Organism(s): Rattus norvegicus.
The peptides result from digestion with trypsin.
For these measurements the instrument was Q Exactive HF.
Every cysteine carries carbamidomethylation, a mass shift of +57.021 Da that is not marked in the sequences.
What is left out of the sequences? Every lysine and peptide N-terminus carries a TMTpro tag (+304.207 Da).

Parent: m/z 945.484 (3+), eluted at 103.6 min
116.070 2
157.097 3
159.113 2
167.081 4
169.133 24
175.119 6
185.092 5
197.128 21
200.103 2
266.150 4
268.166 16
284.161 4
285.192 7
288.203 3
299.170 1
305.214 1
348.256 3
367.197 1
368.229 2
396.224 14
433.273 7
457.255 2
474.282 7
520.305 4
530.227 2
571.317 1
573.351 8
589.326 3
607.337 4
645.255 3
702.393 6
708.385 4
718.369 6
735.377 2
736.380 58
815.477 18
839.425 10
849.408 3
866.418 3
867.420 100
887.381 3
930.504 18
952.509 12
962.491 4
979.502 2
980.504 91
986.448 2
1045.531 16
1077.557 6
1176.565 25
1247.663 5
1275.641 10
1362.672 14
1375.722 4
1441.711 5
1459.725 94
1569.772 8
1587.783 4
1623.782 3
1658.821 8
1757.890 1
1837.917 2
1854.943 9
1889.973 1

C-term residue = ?
Residue: arginine (R).

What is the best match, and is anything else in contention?
QSSEMIPVAQPSVMDDIEVWLR
Confidence: firm, 99%
Next best: nothing close

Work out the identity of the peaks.
175.119: y1
288.203: y2
474.282: y3
573.351: y4
702.393: y5
815.477: y6
930.504: y7
1045.531: y8
1176.565: y9
1275.641: y10
1362.672: y11
1459.725: y12
1587.783: y13
1658.821: y14
1757.890: y15
1854.943: y16
433.273: b1
520.305: b2
607.337: b3
736.380: b4
867.420: b5
980.504: b6
1077.557: b7
1247.663: b9
1375.722: b10
457.255: y3-NH3
1441.711: y12-H2O
1569.772: y13-H2O
1837.917: y16-NH3
589.326: b3-H2O
718.369: b4-H2O
849.408: b5-H2O
962.491: b6-H2O
708.385: a4
839.425: a5
952.509: a6
157.097: internal PS-CO
167.081: internal PS-H2O
169.133: internal PV-CO
185.092: internal PS
197.128: internal PV
200.103: internal AQ
266.150: internal PSV-H2O
268.166: internal PVA
284.161: internal PSV
299.170: internal VAQ
396.224: internal PVAQ
530.227: internal PSVMD
645.255: internal PSVMDD
305.214: cleaved tag

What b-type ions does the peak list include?
b1, b2, b3, b4, b5, b6, b7, b9 and b10.

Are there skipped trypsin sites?
Missed cleavages: none.

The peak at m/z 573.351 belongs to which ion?
The m/z 573.351 peak is y4, meaning the last 4 residues (VWLR), charge 1+.